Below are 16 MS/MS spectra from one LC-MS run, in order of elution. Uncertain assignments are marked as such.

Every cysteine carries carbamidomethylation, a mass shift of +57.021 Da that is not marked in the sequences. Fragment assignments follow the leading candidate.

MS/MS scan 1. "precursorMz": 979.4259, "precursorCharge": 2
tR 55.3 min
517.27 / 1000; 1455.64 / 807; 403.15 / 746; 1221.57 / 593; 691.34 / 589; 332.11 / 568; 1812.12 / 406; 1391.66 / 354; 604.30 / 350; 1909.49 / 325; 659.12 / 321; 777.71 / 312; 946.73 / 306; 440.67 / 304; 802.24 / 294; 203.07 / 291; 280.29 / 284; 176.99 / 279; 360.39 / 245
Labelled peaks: 203.07 -> b2 | 332.11 -> b3 | 403.15 -> b4 | 517.27 -> y5 | 604.30 -> y6 | 691.34 -> y7 | 1221.57 -> y13 | 1455.64 -> y15
Top candidate: SDEAVSM[Oxidation]GATDSVSSPSASR with an M+1 precursor - 0.90
Chemical formula: C75H125N23O36S; Monoisotopic mass: 1955.8378 Da; Cleavages seen: 8 of 19; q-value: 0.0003

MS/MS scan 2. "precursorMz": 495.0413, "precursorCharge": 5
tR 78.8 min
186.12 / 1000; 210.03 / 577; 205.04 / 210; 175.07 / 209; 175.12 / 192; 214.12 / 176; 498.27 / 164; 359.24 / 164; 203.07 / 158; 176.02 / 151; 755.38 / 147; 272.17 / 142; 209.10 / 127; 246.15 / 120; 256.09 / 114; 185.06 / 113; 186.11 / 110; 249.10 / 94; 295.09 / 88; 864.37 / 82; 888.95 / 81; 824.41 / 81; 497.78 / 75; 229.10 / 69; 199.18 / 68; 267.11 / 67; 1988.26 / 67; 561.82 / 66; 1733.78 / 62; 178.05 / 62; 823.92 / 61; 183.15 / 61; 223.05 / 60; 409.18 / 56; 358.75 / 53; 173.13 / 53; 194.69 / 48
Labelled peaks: 175.12 -> y1 | 186.12 -> a2 | 214.12 -> b2 | 246.15 -> y2 | 359.24 -> y3 | 409.18 -> int AAHE | 497.78 -> y8++ | 561.82 -> y9++ | 755.38 -> y13++ | 823.92 -> y14++ | 824.41 -> y14++ isotope
Top candidate: NVDSAAHEHGSGWQHLRNDLAR with an M+1 precursor - 0.90
Chemical formula: C103H156N38O34; Monoisotopic mass: 2469.1646 Da; Cleavages seen: 8 of 21; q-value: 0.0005

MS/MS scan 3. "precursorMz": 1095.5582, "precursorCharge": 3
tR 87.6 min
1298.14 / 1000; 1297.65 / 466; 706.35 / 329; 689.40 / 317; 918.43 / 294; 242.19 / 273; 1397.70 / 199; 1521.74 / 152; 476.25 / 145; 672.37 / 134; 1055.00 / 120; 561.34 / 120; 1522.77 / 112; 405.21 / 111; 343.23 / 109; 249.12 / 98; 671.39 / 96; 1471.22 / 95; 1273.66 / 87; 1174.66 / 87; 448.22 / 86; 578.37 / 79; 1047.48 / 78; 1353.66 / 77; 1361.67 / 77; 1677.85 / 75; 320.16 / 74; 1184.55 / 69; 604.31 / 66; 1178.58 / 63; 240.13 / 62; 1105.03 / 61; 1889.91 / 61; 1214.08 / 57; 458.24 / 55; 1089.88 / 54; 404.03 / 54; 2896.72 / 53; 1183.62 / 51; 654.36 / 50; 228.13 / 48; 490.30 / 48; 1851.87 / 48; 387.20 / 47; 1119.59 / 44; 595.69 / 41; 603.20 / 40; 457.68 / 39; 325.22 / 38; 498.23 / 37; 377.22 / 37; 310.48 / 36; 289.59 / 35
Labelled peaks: 240.13 -> int PAA | 242.19 -> b2 | 249.12 -> int TF | 320.16 -> int TFA | 325.22 -> b3-H2O | 343.23 -> b3 | 387.20 -> int PAAF | 490.30 -> b4 | 561.34 -> b5 | 671.39 -> b6-H2O | 672.37 -> b6-NH3 | 689.40 -> b6 | 706.35 -> y6 | 918.43 -> y8 | 1047.48 -> y9 | 1055.00 -> y19++ | 1174.66 -> b11 | 1184.55 -> y10 | 1297.65 -> y24++ | 1361.67 -> y25++
Top candidate: IKTFAQPAAFVPPRVSESATHEPDTQQSSR with an M+2 precursor - 0.90
Chemical formula: C143H224N42O47; Monoisotopic mass: 3281.6429 Da; Cleavages seen: 10 of 29; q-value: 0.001

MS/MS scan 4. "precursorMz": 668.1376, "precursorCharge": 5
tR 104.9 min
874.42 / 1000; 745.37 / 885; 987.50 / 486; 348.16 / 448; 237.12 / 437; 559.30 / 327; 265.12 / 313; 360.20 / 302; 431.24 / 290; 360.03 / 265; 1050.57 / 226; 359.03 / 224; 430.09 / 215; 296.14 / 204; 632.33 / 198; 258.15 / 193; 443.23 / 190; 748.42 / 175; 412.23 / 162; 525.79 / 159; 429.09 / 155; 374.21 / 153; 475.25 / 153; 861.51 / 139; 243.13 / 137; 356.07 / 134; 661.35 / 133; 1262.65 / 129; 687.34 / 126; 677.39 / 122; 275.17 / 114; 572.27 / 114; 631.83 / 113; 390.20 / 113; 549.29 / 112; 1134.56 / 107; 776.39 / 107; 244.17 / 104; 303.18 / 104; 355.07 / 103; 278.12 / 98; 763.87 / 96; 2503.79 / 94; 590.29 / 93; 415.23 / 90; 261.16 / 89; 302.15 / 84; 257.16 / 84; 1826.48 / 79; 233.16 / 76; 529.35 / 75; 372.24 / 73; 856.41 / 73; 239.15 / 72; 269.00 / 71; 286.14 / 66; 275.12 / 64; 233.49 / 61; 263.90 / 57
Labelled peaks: 257.16 -> y2-H2O | 258.15 -> y2-NH3 | 275.17 -> y2 | 278.12 -> b3-H2O | 296.14 -> b3 | 412.23 -> y3 | 549.29 -> y4 | 631.83 -> b11-H2O++ | 632.33 -> b11-H2O++ isotope | 677.39 -> y5 | 748.42 -> y6 | 776.39 -> y19+++ | 861.51 -> y7 | 1262.65 -> b11-H2O
Top candidate: SAHYVRPPTDRDFPATIEEYELAKHHQK with an M+1 precursor - 0.90
Chemical formula: C149H223N43O45; Monoisotopic mass: 3334.6483 Da; Cleavages seen: 8 of 27; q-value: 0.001

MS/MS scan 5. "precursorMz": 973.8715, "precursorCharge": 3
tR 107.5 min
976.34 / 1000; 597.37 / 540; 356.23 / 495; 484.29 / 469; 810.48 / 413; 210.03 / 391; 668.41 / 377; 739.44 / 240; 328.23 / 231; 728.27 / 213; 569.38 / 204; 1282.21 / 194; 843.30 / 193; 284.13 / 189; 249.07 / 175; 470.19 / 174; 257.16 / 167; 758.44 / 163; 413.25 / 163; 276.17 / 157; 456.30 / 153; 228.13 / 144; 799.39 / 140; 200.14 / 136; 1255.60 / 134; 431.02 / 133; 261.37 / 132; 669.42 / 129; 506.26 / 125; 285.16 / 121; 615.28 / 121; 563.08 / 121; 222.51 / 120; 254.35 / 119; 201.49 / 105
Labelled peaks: 200.14 -> b2 | 228.13 -> int AGV | 257.16 -> b3 | 285.16 -> int AGVG | 328.23 -> a4 | 356.23 -> b4 | 413.25 -> b5 | 484.29 -> b6 | 569.38 -> a7 | 597.37 -> b7 | 668.41 -> b8 | 739.44 -> b9 | 758.44 -> y6-NH3 | 810.48 -> b10 | 1282.21 -> y25++
Top candidate: KAGVGALAAAPEAGQQQPSNALLPYALRR with an M+1 precursor - 0.85
Chemical formula: C128H212N40O38; Monoisotopic mass: 2917.5886 Da; Cleavages seen: 9 of 28; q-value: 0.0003

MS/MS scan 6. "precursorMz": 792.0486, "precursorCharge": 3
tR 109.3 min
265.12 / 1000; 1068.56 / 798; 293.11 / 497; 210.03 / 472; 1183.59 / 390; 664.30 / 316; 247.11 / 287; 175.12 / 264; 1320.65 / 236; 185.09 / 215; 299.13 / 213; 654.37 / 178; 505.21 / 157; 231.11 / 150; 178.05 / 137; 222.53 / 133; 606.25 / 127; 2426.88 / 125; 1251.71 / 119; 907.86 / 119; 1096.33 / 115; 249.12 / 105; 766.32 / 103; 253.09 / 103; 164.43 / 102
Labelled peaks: 175.12 -> y1 | 185.09 -> int PS | 231.11 -> int FT-H2O | 249.12 -> int FT | 253.09 -> int HD | 265.12 -> a2 | 293.11 -> b2 | 299.13 -> int PSN | 654.37 -> y6 | 664.30 -> int PSNLHD | 1068.56 -> y10 | 1183.59 -> y11 | 1320.65 -> y12
Top candidate: EYFTTPSNLHDPMSVATGLHR with an M+1 precursor - 0.90
Chemical formula: C104H157N29O33S; Monoisotopic mass: 2372.1219 Da; Cleavages seen: 6 of 20; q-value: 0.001

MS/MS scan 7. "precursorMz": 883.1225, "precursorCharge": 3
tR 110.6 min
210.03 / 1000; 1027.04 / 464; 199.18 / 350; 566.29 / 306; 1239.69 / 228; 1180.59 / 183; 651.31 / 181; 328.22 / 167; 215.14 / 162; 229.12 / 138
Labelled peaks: 199.18 -> a2 | 651.31 -> b6 | 1027.04 -> y19++ | 1239.69 -> y11
Top candidate: ILDDHGATLDEARPSMPVVLHGFR with an M+1 precursor - 0.60

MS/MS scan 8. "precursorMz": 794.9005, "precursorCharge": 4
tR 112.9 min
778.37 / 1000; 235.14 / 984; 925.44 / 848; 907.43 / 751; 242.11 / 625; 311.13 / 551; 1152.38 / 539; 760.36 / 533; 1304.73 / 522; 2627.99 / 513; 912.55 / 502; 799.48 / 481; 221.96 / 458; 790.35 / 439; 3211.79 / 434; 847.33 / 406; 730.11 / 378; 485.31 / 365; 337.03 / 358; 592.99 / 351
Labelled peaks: 235.14 -> a2 | 242.11 -> int PGS | 485.31 -> y5 | 760.36 -> b9-H2O | 778.37 -> b9 | 799.48 -> y8 | 907.43 -> b10-H2O | 912.55 -> y9 | 925.44 -> b10 | 1304.73 -> y13
Top candidate: VYGGGATTAFVPGSSSSSAADGTAYLTGRPIGAK with an M+2 precursor - 0.60

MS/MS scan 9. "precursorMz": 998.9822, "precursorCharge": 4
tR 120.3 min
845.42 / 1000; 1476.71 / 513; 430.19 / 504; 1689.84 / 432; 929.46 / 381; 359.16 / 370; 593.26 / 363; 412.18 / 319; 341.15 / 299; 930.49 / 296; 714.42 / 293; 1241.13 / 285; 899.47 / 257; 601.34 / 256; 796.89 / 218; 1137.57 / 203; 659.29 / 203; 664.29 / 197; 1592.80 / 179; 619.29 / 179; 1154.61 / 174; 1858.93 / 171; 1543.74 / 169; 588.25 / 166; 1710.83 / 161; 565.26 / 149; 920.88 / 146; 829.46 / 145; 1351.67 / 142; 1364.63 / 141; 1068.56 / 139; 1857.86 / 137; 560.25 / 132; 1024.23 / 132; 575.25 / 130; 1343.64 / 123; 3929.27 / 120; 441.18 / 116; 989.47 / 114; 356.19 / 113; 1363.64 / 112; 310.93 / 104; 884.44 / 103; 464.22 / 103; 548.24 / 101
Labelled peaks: 341.15 -> b4-H2O | 359.16 -> b4 | 412.18 -> b5-H2O | 430.19 -> b5 | 441.18 -> int PPDM | 565.26 -> a6 | 575.25 -> b6-H2O | 588.25 -> int PPDMF | 593.26 -> b6 | 601.34 -> y6 | 659.29 -> int PPDMFA | 664.29 -> b7 | 714.42 -> y7 | 796.89 -> y16++ | 829.46 -> y8 | 845.42 -> y17++ | 929.46 -> y19++ | 930.49 -> y9 | 1363.64 -> b14 | 1364.63 -> b14 isotope | 1476.71 -> b15 | 1592.80 -> y16 | 1689.84 -> y17
Top candidate: SAAEAYAQGESAARLPPDMFAPAPPGAEGNHTDIGGALQR with an M+1 precursor - 0.90
Chemical formula: C171H263N51O58S; Monoisotopic mass: 3990.8919 Da; Cleavages seen: 13 of 39; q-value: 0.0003

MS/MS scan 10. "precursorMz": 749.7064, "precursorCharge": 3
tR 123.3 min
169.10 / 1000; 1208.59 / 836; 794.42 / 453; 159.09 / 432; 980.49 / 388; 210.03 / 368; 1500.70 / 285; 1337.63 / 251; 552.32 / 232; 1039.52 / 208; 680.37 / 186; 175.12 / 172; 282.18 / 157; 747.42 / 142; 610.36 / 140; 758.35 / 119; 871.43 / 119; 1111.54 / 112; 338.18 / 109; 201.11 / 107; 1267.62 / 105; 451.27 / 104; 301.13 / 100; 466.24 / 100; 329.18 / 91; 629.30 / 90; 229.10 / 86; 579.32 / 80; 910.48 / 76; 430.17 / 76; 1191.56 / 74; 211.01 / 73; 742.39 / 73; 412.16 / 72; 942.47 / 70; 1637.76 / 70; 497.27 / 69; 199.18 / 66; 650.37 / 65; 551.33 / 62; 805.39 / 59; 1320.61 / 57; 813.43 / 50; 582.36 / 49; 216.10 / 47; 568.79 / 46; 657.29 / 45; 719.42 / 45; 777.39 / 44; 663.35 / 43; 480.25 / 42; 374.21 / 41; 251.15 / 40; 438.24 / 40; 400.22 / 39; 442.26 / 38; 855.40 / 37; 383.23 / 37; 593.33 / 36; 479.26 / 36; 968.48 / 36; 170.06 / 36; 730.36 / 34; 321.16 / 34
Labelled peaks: 159.09 -> W immonium | 169.10 -> b2 | 175.12 -> y1 | 201.11 -> int PM-CO | 216.10 -> int TN | 229.10 -> int PM | 251.15 -> int LH | 282.18 -> b3 | 301.13 -> int HY | 321.16 -> y2-NH3 | 329.18 -> int ITN | 338.18 -> y2 | 374.21 -> b7++ | 383.23 -> b4 | 400.22 -> int AITN | 412.16 -> int HYE-H2O | 430.17 -> int HYE | 442.26 -> int ITNL | 451.27 -> y3 | 466.24 -> int TNLH | 479.26 -> b5-H2O | 480.25 -> b5-NH3 | 497.27 -> b5 | 552.32 -> y4 | 568.79 -> b10++ | 582.36 -> a6 | 593.33 -> b6-NH3 | 610.36 -> b6 | 663.35 -> y5-NH3 | 680.37 -> y5 | 719.42 -> a7 | 747.42 -> b7 | 777.39 -> y6-NH3 | 794.42 -> y6 | 910.48 -> b8 | 980.49 -> y7 | 1039.52 -> b9 | 1111.54 -> y8 | 1191.56 -> y9-NH3 | 1208.59 -> y9 | 1267.62 -> b11 | 1320.61 -> y10-NH3 | 1337.63 -> y10 | 1500.70 -> y11 | 1637.76 -> y12
Top candidate: PAITNLHYEPMWNQTLYR - 0.99
Chemical formula: C103H151N27O28S; Monoisotopic mass: 2246.0943 Da; Cleavages seen: 16 of 17; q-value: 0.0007

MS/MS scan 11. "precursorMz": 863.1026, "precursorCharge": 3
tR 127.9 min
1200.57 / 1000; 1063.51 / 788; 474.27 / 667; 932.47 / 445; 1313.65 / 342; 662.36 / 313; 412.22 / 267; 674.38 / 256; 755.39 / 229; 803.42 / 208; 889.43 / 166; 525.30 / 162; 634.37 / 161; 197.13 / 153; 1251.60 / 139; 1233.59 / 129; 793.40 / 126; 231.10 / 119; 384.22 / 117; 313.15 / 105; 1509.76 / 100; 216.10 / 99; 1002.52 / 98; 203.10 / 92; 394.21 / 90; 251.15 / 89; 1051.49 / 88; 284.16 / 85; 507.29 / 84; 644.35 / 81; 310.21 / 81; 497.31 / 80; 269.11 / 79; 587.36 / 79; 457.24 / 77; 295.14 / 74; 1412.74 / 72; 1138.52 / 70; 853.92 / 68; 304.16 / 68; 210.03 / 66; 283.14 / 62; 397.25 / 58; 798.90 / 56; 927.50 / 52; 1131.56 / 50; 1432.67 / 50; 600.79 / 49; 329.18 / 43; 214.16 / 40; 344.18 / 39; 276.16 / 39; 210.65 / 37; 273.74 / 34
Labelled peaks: 203.10 -> a2 | 231.10 -> b2 | 304.16 -> y2 | 344.18 -> b3 | 384.22 -> b7-H2O++ | 525.30 -> b5-H2O | 889.43 -> y7 | 927.50 -> b9 | 1002.52 -> y8 | 1131.56 -> y9 | 1432.67 -> y12
Top candidate: TEIAKLEAALNN[Deamidated]GEELSQEQLER with an M+1 precursor - 0.75; alternatively TEIAKLEAALN[Deamidated]NGEELSQEQLER with an M+1 precursor - 0.05

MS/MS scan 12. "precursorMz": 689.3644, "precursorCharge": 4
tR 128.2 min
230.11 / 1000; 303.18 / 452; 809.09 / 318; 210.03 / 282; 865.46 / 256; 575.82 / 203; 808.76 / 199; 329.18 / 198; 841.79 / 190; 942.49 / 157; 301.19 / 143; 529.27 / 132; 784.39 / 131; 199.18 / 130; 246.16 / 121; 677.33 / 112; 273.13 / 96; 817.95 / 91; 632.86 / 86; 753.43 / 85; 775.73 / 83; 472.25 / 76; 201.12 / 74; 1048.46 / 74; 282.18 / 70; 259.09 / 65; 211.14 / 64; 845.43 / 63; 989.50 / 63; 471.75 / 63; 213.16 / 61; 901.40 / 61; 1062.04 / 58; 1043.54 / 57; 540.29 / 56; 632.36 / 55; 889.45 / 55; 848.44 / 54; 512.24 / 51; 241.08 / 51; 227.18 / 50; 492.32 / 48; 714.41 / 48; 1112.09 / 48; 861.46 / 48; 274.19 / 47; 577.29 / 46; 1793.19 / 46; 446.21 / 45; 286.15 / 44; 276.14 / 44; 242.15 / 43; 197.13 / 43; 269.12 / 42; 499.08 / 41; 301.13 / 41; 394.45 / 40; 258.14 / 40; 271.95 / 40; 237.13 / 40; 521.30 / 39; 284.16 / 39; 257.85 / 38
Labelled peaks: 199.18 -> int LL-CO | 211.14 -> int LP | 227.18 -> int LL | 230.11 -> b3 | 241.08 -> int EE-H2O | 242.15 -> int AAV | 259.09 -> int EE | 286.15 -> y2-NH3 | 301.19 -> a4 | 303.18 -> y2 | 329.18 -> b4 | 512.24 -> y4-NH3 | 529.27 -> y4 | 575.82 -> y10++ | 632.36 -> y11++ | 632.86 -> y11++ isotope | 753.43 -> y13++ | 775.73 -> y19+++ | 784.39 -> y7 | 808.76 -> y20+++ | 817.95 -> y14++ | 841.79 -> y21+++ | 865.46 -> y22+++ | 989.50 -> b9
Top candidate: SAAVVERFEEEELLPRIPGTPEQR with an M+2 precursor - 0.99
Chemical formula: C120H194N34O40; Monoisotopic mass: 2751.4192 Da; Cleavages seen: 12 of 23; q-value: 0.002

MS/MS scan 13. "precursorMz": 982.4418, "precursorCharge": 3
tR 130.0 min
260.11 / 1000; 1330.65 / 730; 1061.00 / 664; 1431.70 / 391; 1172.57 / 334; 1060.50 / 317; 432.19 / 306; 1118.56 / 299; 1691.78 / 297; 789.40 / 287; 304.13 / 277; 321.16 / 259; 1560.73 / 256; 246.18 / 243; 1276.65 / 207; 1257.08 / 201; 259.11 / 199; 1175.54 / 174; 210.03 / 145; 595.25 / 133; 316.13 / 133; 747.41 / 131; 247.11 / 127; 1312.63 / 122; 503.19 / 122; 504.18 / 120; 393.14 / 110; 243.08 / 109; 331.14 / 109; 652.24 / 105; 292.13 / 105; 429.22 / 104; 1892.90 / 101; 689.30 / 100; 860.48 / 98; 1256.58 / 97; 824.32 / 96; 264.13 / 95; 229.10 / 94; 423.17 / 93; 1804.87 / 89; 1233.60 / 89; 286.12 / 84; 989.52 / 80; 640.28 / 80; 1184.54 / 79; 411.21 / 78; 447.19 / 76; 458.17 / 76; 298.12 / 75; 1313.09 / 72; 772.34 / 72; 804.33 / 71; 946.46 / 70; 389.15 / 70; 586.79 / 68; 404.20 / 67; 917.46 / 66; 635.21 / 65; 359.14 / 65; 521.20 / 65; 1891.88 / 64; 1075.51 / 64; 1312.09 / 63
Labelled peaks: 229.10 -> int PM | 246.18 -> y2 | 260.11 -> int MQ | 264.13 -> int QY-CO | 286.12 -> b3-H2O | 292.13 -> int QY | 298.12 -> int PMS-H2O | 304.13 -> b3 | 316.13 -> int PMS | 331.14 -> int AMQ | 393.14 -> int YND | 404.20 -> a4 | 423.17 -> int MQY | 429.22 -> int PMSL | 432.19 -> b4 | 458.17 -> int NDPM | 521.20 -> int QYND | 595.25 -> b5 | 689.30 -> int PMSLME | 747.41 -> y6 | 824.32 -> b7 | 860.48 -> y7 | 946.46 -> y16++ | 989.52 -> y8 | 1060.50 -> y18++ | 1061.00 -> y18++ isotope | 1118.56 -> y9 | 1233.60 -> y10 | 1256.58 -> y21++ | 1257.08 -> y21++ isotope | 1312.09 -> y22-NH3++ | 1312.63 -> y11-H2O | 1330.65 -> y11 | 1431.70 -> y12 | 1560.73 -> y13 | 1691.78 -> y14 | 1804.87 -> y15 | 1891.88 -> y16
Top candidate: TAMQYNDPMSLMETPDEELSREEVK with an M+2 precursor - 0.99
Chemical formula: C122H195N31O47S3; Monoisotopic mass: 2942.2984 Da; Cleavages seen: 16 of 24; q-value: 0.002

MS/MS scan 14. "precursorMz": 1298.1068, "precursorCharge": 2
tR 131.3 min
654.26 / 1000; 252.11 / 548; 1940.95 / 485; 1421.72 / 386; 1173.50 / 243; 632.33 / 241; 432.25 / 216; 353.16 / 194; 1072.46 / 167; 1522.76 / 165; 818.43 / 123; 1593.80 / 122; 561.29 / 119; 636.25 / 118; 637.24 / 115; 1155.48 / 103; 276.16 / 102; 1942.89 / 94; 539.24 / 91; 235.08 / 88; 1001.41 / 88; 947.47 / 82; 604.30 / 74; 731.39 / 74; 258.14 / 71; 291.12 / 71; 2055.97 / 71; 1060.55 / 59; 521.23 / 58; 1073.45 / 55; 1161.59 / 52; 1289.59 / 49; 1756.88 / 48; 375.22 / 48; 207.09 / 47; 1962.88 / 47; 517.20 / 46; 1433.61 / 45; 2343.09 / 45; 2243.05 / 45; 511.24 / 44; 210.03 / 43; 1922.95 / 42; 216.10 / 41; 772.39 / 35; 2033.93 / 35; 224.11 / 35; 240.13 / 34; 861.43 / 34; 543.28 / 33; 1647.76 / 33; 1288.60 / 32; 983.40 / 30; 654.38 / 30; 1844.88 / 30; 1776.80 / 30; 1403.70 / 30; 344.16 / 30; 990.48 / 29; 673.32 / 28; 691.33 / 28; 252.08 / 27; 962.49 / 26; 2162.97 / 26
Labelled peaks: 216.10 -> int NT | 224.11 -> a2 | 235.08 -> b2-NH3 | 252.11 -> b2 | 258.14 -> y2-H2O | 276.16 -> y2 | 353.16 -> b3 | 375.22 -> y3 | 432.25 -> y4 | 511.24 -> a4 | 517.20 -> int NTWD | 521.23 -> b4-H2O | 539.24 -> b4 | 543.28 -> y5-H2O | 561.29 -> y5 | 604.30 -> int PYTLE | 632.33 -> y6 | 636.25 -> b5-H2O | 637.24 -> b5-NH3 | 654.26 -> b5 | 691.33 -> int PYTLES | 731.39 -> y7 | 818.43 -> y8 | 947.47 -> y9 | 983.40 -> b8-H2O | 1001.41 -> b8 | 1060.55 -> y10 | 1072.46 -> b9 | 1155.48 -> b10-H2O | 1161.59 -> y11 | 1173.50 -> b10 | 1288.60 -> p-H2O++ | 1403.70 -> y13-H2O | 1421.72 -> y13 | 1433.61 -> b12 | 1522.76 -> y14 | 1593.80 -> y15 | 1647.76 -> b14 | 1756.88 -> y16 | 1776.80 -> b15 | 1922.95 -> y18-H2O | 1940.95 -> y18 | 1962.88 -> b17 | 2033.93 -> b18 | 2055.97 -> y19 | 2162.97 -> b19 | 2343.09 -> y21
Top candidate: HNTWDPSYATPYTLESVAEGVEK with an M+1 precursor - 0.99
Chemical formula: C116H168N28O40; Monoisotopic mass: 2593.1973 Da; Cleavages seen: 18 of 22; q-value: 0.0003

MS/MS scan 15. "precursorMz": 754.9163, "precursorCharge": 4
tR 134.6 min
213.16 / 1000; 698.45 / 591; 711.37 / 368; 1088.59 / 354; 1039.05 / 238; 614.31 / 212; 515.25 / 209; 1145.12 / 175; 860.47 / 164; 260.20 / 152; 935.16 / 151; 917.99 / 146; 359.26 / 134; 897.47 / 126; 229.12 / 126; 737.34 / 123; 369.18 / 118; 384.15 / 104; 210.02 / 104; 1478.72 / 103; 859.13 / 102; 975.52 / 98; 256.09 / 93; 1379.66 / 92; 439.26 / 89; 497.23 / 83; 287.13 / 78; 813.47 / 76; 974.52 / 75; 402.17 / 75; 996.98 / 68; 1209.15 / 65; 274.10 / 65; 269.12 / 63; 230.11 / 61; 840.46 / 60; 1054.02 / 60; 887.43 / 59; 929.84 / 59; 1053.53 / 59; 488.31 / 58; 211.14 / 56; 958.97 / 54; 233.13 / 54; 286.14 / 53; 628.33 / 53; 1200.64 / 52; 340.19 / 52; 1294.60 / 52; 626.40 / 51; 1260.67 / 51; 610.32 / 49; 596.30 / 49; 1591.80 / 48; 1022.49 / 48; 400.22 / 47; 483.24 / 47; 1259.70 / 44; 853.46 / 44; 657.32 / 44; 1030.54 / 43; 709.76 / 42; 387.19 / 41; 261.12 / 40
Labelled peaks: 211.14 -> int PL | 213.16 -> b2 | 229.12 -> int LD | 230.11 -> int TQ | 256.09 -> int DGT-H2O | 260.20 -> y2 | 269.12 -> int GTQ-H2O | 274.10 -> int DGT | 286.14 -> int LDG | 287.13 -> int GTQ | 340.19 -> int PLE | 359.26 -> y3 | 387.19 -> int LDGT | 400.22 -> int GTQL | 439.26 -> int PLEV | 488.31 -> y4 | 698.45 -> y6 | 813.47 -> y7 | 859.13 -> y23+++ | 860.47 -> y15++ | 897.47 -> y24+++ | 917.99 -> y16++ | 935.16 -> y25+++ | 974.52 -> y17++ | 1030.54 -> y18-NH3++ | 1039.05 -> y18++ | 1088.59 -> y19++ | 1145.12 -> y20++ | 1200.64 -> y21-NH3++ | 1209.15 -> y21++ | 1259.70 -> y22++
Top candidate: LVLDGTQLVELDHIDRASQVDPLEVLK with an M+1 precursor - 0.99
Chemical formula: C133H223N35O44; Monoisotopic mass: 3014.6288 Da; Cleavages seen: 16 of 26; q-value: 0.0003

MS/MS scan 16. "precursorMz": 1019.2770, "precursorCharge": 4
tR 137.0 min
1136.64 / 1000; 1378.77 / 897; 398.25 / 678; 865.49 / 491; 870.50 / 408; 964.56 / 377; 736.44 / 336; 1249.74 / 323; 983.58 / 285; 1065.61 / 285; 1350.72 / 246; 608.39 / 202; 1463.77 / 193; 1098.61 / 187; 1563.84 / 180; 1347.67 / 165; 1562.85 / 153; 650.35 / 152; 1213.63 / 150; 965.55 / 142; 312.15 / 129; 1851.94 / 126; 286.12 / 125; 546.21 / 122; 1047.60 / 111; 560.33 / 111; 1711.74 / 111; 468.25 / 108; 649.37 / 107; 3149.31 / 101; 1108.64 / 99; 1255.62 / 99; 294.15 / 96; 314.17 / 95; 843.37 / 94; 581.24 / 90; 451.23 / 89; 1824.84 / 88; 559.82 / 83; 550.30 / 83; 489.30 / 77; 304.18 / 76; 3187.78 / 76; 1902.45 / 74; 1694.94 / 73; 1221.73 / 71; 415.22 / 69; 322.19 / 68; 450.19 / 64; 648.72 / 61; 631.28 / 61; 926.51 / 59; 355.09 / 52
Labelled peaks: 286.12 -> int PGM | 314.17 -> int AIE | 398.25 -> b3 | 415.22 -> int TAIE | 468.25 -> int PLQE | 489.30 -> y3 | 546.21 -> int PGMME | 559.82 -> b10-H2O++ | 560.33 -> y4 | 608.39 -> b5 | 736.44 -> b6 | 865.49 -> b7 | 870.50 -> y7 | 964.56 -> b8 | 983.58 -> y8 | 1047.60 -> b9-H2O | 1065.61 -> b9 | 1098.61 -> y9 | 1108.64 -> a10 | 1136.64 -> b10 | 1213.63 -> y10 | 1221.73 -> a11 | 1249.74 -> b11 | 1255.62 -> b23++ | 1347.67 -> y24++ | 1378.77 -> b12 | 1463.77 -> y12 | 1562.85 -> b14 | 1563.84 -> b14 isotope | 1851.94 -> y16
Top candidate: RLQPLQEVTAIEPSPGMMEIGTMVLHDDIPNVAWKR with an M+2 precursor - 0.99
Chemical formula: C179H291N49O53S3; Monoisotopic mass: 4071.0744 Da; Cleavages seen: 19 of 35; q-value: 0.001

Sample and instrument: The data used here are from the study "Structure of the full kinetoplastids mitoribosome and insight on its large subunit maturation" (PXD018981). Organisms in this study: Leishmania tarentolae and Trypanosoma cruzi cruzi. Enzyme: trypsin. The fragmentation method was HCD, and the measurements were made on Q Exactive.